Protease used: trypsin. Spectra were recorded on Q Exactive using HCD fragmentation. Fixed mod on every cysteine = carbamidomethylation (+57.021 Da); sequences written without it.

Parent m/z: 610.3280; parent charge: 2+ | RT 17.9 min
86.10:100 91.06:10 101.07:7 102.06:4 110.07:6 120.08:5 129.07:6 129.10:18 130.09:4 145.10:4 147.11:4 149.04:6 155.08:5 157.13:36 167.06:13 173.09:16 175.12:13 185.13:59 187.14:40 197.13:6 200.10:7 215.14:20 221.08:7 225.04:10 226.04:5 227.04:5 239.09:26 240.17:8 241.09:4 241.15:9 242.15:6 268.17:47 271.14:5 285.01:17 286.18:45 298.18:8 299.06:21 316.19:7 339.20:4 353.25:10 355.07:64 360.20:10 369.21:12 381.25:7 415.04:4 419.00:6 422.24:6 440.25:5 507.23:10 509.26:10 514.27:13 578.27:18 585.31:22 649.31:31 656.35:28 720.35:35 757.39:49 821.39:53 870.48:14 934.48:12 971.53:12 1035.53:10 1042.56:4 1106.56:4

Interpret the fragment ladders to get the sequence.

The precursor ion (m/z 610.3280, charge 2+) has a neutral mass of 1218.641 Da.

y ions: C-terminus first, starting mass water plus a proton (19.018):
y1 175.12: +156.10 = R
y3 360.20: +185.08 = a mass that would fit A + N, or G + Q
y4 507.23: +147.03 = M(+15.99)
y5 578.27: +71.04 = A
y6 649.31: +71.04 = A
y7 720.35: +71.04 = A
y8 821.39: +101.04 = T
y9 934.48: +113.09 = L/I
y10 1035.53: +101.05 = T
y11 1106.56: +71.03 = A
Between the last y ion and the whole peptide (MH+): 113.09 = L/I

With a proton (1.007) as the starting point, the b ladder from the N-terminus reads:
b2 185.13: +184.12 = a mass that would fit A + L/I
b3 286.18: +101.05 = T

Sequence with mass gaps: LATLTAAAM[Oxidation][185.08 Da]R. Read L as L or I.

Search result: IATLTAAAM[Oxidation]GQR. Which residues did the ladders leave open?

The gap of 185.08 is GQ, calculated 185.080.
The peptide's calculated mass is 1218.639 Da.

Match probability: 99%
Annotated peaks: 86.10 is L/I immonium; 101.07 is Q immonium; 145.10 is internal-AT-CO; 155.08 is internal-AT-H2O; 157.13 is a2; 173.09 is internal-AT; 175.12 is y1; 185.13 is b2; 187.14 is internal-TL-CO; 197.13 is internal-TL-H2O; 215.14 is internal-TL; 268.17 is b3-H2O; 286.18 is b3; 298.18 is internal-TLT-H2O; 316.19 is internal-TLT; 360.20 is y3; 381.25 is b4-H2O; 507.23 is y4; 509.26 is y10-H2O++; 514.27 is y5-CH4SO; 578.27 is y5; 585.31 is y6-CH4SO; 649.31 is y6; 656.35 is y7-CH4SO; 720.35 is y7; 757.39 is y8-CH4SO; 821.39 is y8; 870.48 is y9-CH4SO; 934.48 is y9; 971.53 is y10-CH4SO; 1035.53 is y10; 1042.56 is y11-CH4SO; 1106.56 is y11